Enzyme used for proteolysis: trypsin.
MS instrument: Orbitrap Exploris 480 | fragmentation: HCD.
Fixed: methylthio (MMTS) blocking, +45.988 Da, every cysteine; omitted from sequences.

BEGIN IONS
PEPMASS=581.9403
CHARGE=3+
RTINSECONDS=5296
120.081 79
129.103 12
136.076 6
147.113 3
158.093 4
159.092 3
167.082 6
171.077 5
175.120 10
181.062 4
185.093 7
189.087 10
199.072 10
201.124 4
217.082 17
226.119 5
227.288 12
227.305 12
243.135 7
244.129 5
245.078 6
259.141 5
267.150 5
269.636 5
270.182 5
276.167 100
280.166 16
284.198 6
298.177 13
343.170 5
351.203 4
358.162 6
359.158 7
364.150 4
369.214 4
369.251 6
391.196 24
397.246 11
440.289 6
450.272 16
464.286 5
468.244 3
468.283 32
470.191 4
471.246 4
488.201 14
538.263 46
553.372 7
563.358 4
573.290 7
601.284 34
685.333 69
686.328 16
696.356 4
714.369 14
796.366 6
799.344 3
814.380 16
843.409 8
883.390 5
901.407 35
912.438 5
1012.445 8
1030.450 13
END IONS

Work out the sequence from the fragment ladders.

The neutral mass is 1742.799 Da for the 3+ precursor at m/z 581.9403.

Stepping through the y ions from the C-terminus, beginning from water plus a proton (19.018):
y1 175.120: +156.102 = R
y2 276.167: +101.047 = T
y3 391.196: +115.029 = D
y4 538.263: +147.067 = F
y5 685.333: +147.070 = F
y6 814.380: +129.047 = E
y7 901.407: +87.027 = S
y8 1030.450: +129.043 = E
The gap from the last y ion to the whole peptide (MH+) is 713.36, which corresponds to unidentified residues

Reading the b ions from the N-terminus, with a proton (1.007) as the start:
b2 244.129: +243.122 = a gap that fits D + K, or R + S (order open)
b3 359.158: +115.029 = D
b4 488.201: +129.043 = E
b5 601.284: +113.083 = L/I
b6 714.369: +113.085 = L/I
b7 843.409: +129.040 = E

Together the steps give [gap 243.122]DELLESEFFDTR, with each open stretch written as its mass. Read L as L or I.

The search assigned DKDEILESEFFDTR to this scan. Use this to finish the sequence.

Gap 243.122 -> DK (243.122)
Its calculated mass is 1742.800 Da, and the precursor gives 1742.799.

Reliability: almost certain, 99%
Assignments: 175.120 (y1) | 276.167 (y2) | 391.196 (y3) | 538.263 (y4) | 269.636 (y4^2) | 685.333 (y5) | 343.170 (y5^2) | 814.380 (y6) | 901.407 (y7) | 1030.450 (y8) | 244.129 (b2) | 359.158 (b3) | 488.201 (b4) | 601.284 (b5) | 714.369 (b6) | 843.409 (b7) | 158.093 (y1-NH3) | 259.141 (y2-NH3) | 796.366 (y6-H2O) | 883.390 (y7-H2O) | 1012.445 (y8-H2O) | 226.119 (b2-H2O) | 171.077 (b3-H2O^2) | 470.191 (b4-H2O) | 696.356 (b6-H2O) | 912.438 (b8-H2O) | 573.290 (a5) | 189.087 (internal ES-CO) | 199.072 (internal ES-H2O) | 217.082 (internal ES) | 243.135 (internal EI) | 245.078 (internal DE) | 358.162 (internal DEI) | 364.150 (internal SEF) | 471.246 (internal DEIL) | 120.081 (immonium F)